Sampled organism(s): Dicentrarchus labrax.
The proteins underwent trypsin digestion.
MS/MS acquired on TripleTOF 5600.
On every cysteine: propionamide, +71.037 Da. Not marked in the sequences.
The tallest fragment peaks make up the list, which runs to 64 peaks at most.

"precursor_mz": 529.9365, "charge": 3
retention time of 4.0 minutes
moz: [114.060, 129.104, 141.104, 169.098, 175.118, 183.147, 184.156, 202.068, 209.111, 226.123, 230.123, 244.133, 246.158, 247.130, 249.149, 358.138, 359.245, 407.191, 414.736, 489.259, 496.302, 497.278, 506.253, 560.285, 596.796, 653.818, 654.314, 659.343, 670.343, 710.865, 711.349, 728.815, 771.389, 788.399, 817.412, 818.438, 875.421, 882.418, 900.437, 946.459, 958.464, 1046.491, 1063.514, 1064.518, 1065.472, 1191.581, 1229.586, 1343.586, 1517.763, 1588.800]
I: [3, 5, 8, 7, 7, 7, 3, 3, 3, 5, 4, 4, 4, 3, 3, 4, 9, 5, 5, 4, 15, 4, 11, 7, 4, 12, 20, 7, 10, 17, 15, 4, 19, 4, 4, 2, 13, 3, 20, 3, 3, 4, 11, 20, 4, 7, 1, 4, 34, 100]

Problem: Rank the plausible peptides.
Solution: APIDKYETCHLAR
Confidence in the match: 99%

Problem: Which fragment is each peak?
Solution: 141.104 a2, 169.098 b2, 175.118 y1, 246.158 y2, 359.245 y3, 407.191 DKY internal, 496.302 y4, 653.818 y10++, 670.343 y5, 771.389 y6, 817.412 b7, 882.418 y7-H2O, 900.437 y7, 1046.491 y8-NH3, 1063.514 y8, 1191.581 y9, 1229.586 b10

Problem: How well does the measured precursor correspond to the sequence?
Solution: Error +0.1 ppm vs. calculated m/z 529.9364.

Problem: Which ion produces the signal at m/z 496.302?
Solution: The ion y4 gives the peak at m/z 496.302; it corresponds to the last 4 residues (HLAR), charge 1+.

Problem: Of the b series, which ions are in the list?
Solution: b2, b7 and b10.